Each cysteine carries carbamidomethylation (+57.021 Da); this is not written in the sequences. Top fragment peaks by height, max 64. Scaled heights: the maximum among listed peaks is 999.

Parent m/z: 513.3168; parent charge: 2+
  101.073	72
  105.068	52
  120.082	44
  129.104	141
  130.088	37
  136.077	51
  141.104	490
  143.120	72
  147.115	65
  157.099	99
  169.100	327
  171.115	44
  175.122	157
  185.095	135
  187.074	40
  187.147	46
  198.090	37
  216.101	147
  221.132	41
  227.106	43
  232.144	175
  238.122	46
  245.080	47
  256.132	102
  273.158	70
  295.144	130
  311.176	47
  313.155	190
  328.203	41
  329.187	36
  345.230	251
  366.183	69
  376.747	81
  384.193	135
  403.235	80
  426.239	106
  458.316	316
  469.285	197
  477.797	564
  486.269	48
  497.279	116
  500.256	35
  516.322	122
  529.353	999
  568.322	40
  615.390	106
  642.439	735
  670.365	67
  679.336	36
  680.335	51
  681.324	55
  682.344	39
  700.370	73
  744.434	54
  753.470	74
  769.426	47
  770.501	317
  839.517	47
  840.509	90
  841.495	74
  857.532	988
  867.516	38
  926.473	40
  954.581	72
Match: APSQLAILGR
Estimated probability: 99%
PTMs: none
Formula: C45H80N14O13
Mass error: +15.7 ppm
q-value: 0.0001
Annotation: 175.122 y(1)+ | 232.144 y(2)+ | 345.230 y(3)+ | 458.316 y(4)+ | 529.353 y(5)+ | 642.439 y(6)+ | 770.501 y(7)+ | 857.532 y(8)+ | 954.581 y(9)+ | 477.797 y(9)++ | 169.100 b(2)+ | 256.132 b(3)+ | 384.193 b(4)+ | 497.279 b(5)+ | 568.322 b(6)+ | 328.203 y(3)-NH3+ | 753.470 y(7)-NH3+ | 839.517 y(8)-H2O+ | 840.509 y(8)-NH3+ | 469.285 y(9)-NH3++ | 238.122 b(3)-H2O+ | 366.183 b(4)-H2O+ | 141.104 a(2)+ | 143.120 int LG-CO | 157.099 int PS-CO | 171.115 int LG | 185.095 int PS | 198.090 int SQ-H2O | 216.101 int SQ | 295.144 int PSQ-H2O | 311.176 int SQL-H2O | 313.155 int PSQ | 329.187 int SQL | 426.239 int PSQL | 101.073 imm. Q
Probably mixed in: SKGNVVDPEVLIDR (3+, m/z 514.29): 273.158 b(3)+ | 403.235 y(3)+ | 516.322 y(4)+ | 615.390 y(5)+ | 700.370 b(7)+ | 744.434 y(6)+ | 841.495 y(7)+ | 926.473 b(9)+

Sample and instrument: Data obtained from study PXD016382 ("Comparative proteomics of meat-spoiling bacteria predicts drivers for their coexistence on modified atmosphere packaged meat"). The sample: material: bacterial cells; medium: meat simulation medium; time: exponential growth phase. Proteolysis: trypsin. Fragmentation was carried out by HCD, with Q Exactive HF-X as the instrument.